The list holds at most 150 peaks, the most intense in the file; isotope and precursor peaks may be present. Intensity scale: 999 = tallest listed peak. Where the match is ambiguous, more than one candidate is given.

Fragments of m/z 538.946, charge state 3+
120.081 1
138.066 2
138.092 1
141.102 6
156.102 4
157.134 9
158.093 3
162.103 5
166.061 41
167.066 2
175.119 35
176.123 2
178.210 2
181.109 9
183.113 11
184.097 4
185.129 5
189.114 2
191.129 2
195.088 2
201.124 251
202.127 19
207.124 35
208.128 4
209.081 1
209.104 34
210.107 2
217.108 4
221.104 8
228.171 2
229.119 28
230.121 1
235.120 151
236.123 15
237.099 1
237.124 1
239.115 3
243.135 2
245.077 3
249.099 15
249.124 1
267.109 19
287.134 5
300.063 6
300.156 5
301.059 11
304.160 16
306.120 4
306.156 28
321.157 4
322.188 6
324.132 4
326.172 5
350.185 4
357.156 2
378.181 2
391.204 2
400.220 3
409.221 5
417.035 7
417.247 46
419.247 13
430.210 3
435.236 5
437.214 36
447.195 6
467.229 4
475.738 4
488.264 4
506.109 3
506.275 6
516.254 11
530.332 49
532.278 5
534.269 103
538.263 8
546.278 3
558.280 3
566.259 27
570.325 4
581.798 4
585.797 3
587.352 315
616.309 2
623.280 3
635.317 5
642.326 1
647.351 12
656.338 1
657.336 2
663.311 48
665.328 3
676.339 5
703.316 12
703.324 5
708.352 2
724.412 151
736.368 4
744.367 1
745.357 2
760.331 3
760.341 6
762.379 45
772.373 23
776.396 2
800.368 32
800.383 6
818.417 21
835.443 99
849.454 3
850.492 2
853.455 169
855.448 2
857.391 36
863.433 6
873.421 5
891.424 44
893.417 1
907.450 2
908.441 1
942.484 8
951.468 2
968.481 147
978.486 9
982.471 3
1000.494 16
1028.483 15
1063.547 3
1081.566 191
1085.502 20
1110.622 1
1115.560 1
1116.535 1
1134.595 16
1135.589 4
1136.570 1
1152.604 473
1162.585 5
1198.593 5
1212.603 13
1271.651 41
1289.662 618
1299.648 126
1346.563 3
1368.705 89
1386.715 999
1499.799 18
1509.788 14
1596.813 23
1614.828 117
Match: DLPHALDEHGLIER (0.99)
Modifications: none
Calculated mass: 1613.8162 Da
Explained intensity: 88%
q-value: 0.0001
Observed mass: 1613.816 Da
Residues the ladder does not order: none
Fragment ions: internal AL-CO (157.134); y1-NH3 (158.093); y1 (175.119); y1 isotope (176.123); internal HA-CO (181.109); internal AL (185.129); internal HG (195.088); a2 (201.124); a2 isotope (202.127); internal PH-CO (207.124); internal PH-CO isotope (208.128); internal HA (209.104); internal HA isotope (210.107); b2 (229.119); b2 isotope (230.121); internal PH (235.120); internal PH isotope (236.123); internal PH 2nd isotope (237.124); internal EH-CO (239.115); internal IE (243.135); internal DE (245.077); internal EH-H2O (249.099); internal EH (267.109); y2-NH3 (287.134); internal ALD (300.156); y2 (304.160); internal EHG-H2O (306.120); internal PHA (306.156); internal HAL (322.188); internal EHG (324.132); b3 (326.172); y3-NH3 (400.220); y3 (417.247); b8-H2O++ (437.214); y8-H2O++ (475.738); a5 (506.275); b5-H2O (516.254); y4 (530.332); y9-H2O++ (532.278); b5 (534.269); y5-NH3 (570.325); y5 (587.352); b6 (647.351); b12++ (656.338); internal PHALDE (663.311); y6 (724.412); b7-H2O (744.367); b7 (762.379); y7-H2O (835.443); y7 (853.455); a8 (863.433); b8 (891.424); y8 (968.481); a9 (1000.494); b9 (1028.483); y9-H2O (1063.547); y9 (1081.566); b10 (1085.502); y10-H2O (1134.595); y10-H2O isotope (1135.589); y10 (1152.604); b11 (1198.593); y11-H2O (1271.651); y11 (1289.662); y12-H2O (1368.705); y12 (1386.715); y13 (1499.799); parent (1614.828)

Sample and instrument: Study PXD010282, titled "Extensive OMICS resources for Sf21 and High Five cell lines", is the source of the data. Species in the dataset: Spodoptera frugiperda and Trichoplusia ni. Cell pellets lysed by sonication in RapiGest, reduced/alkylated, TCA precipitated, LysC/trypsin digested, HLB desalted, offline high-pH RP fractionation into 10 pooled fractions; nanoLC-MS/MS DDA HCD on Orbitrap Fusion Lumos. Sample details: strain: High Five; material: cells; extract: tryptic peptides, high pH reversed-phase prefractionated; method: MaxQuant Andromeda peak list, HCD FTMS. Protease for the digest: trypsin. Fragments with a clear isotope pattern were recalculated as singly charged ions.